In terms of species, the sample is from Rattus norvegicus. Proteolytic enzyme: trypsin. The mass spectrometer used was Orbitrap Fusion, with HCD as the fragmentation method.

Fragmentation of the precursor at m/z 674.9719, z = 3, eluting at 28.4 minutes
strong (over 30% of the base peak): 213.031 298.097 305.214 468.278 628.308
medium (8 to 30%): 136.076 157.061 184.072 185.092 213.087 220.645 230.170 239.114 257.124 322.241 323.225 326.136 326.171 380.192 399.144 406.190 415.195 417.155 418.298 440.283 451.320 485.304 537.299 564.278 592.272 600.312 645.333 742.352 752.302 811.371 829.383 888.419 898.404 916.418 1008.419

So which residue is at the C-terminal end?
Threonine, symbol T.

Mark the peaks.
136.076 -> imm(Y) | 185.092 -> internal-PD-CO | 213.087 -> internal-PD | 239.114 -> y2-H2O | 257.124 -> y2 | 298.097 -> internal-HC[Carbamidomethyl] | 305.214 -> tag ion | 326.171 -> internal-PDL | 380.192 -> internal-LEH | 399.144 -> y3-H2O | 417.155 -> y3 | 440.283 -> a1 | 468.278 -> b1 | 592.272 -> internal-PDLEH | 600.312 -> a2 | 628.308 -> b2 | 742.352 -> b3 | 752.302 -> internal-PDLEHC[Carbamidomethyl] | 811.371 -> b4-H2O | 829.383 -> b4 | 888.419 -> a5 | 898.404 -> b5-H2O | 916.418 -> b5 | 1008.419 -> y8

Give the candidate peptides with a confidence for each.
[TMTpro]-YC[Carbamidomethyl]NSSVPDLEHC[Carbamidomethyl]HT
ID confidence: near certain, 99%

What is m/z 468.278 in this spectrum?
It is b1 at m/z 468.278: the first residue (Y), charge 1+.

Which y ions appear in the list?
y2, y3 and y8.

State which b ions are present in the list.
b1, b2, b3, b4 and b5.